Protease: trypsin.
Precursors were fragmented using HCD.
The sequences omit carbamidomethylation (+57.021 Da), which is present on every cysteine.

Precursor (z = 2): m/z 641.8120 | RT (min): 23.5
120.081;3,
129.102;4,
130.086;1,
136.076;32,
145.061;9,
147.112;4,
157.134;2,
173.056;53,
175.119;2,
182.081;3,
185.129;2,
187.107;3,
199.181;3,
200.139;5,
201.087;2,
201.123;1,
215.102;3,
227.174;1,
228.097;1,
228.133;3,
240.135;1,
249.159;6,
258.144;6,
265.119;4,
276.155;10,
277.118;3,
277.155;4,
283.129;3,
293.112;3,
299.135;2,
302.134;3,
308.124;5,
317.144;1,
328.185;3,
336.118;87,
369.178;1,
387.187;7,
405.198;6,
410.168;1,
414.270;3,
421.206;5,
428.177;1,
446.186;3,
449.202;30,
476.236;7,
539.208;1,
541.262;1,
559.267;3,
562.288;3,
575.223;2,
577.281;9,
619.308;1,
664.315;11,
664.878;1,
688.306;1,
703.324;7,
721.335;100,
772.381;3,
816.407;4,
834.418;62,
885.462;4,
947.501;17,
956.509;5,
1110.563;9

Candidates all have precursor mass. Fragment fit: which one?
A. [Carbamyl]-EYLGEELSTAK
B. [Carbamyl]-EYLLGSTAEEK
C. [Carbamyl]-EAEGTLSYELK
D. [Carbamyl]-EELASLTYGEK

[Carbamyl]-EYLLGSTAEEK (B).

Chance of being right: 0.99
Annotated peaks:
* 129.102 = y(1)-H2O
* 130.086 = y(1)-NH3
* 136.076 = imm Y
* 145.061 = a(1)
* 147.112 = y(1)
* 173.056 = b(1)
* 199.181 = internal LL-CO
* 201.087 = internal AE
* 227.174 = internal LL
* 249.159 = internal YL-CO
* 258.144 = y(2)-H2O
* 276.155 = y(2)
* 277.155 = internal YL
* 302.134 = internal TAE
* 308.124 = a(2)
* 317.144 = internal GSTA
* 336.118 = b(2)
* 387.187 = y(3)-H2O
* 405.198 = y(3)
* 421.206 = a(3)
* 449.202 = b(3)
* 476.236 = y(4)
* 559.267 = y(5)-H2O
* 562.288 = b(4)
* 577.281 = y(5)
* 619.308 = b(5)
* 664.315 = y(6)
* 703.324 = y(7)-H2O
* 721.335 = y(7)
* 816.407 = y(8)-H2O
* 834.418 = y(8)
* 947.501 = y(9)
* 1110.563 = y(10)